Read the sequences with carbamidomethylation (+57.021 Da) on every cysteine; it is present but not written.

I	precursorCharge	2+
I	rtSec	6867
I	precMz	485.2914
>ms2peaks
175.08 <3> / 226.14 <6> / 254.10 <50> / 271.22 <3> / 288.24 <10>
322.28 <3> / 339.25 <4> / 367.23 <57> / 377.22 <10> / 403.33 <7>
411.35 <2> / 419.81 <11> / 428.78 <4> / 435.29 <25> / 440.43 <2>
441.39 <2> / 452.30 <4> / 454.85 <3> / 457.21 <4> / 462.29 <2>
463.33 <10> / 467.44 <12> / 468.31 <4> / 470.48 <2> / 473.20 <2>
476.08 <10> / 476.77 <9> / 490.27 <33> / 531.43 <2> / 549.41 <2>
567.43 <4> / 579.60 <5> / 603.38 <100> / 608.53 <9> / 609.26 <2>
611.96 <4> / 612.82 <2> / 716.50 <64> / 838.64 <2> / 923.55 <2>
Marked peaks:
ion	m/z
y2 +RL	288.24
y3 +D	403.33
y4 +S	490.27
y5 +I	603.38
y6 +I	716.50
b2 +(+26)-LN	254.10
b3 +I	367.23
b5 +IS	567.43
b7++ +DR	419.81
y2-NH3	271.22
y4-NH3	473.20
b4-H2O	462.29
b4-NH3	463.33
b5-H2O	549.41
a2	226.14
a3	339.25
a4	452.30
prec-H2O++	476.08
Proposed sequence: (+26)-LNIISDRL
How sure: medium

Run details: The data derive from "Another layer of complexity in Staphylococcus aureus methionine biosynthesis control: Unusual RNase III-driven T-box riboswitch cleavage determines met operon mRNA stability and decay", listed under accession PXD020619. Sample origin: Staphylococcus aureus subsp. aureus str. Newman. The proteins underwent trypsin digestion. Fragmentation | CID. MS2 resolution: low (0.5 m/z tolerance).